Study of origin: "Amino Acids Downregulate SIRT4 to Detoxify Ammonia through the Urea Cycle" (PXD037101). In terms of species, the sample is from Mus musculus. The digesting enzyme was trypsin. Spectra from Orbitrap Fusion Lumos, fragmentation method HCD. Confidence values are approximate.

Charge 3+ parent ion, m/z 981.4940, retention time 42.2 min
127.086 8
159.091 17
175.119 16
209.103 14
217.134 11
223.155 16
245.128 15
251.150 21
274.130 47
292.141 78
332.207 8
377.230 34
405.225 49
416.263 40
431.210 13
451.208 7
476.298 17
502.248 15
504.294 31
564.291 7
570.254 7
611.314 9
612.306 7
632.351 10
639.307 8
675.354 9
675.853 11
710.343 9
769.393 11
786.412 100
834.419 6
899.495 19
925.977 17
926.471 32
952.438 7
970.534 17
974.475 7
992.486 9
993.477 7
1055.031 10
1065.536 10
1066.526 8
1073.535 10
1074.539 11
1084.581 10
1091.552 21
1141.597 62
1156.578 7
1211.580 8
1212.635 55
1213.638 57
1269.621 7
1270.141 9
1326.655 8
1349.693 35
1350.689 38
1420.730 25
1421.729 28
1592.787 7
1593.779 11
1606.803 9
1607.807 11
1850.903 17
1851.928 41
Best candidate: not identified
Observed mass: 2941.460 Da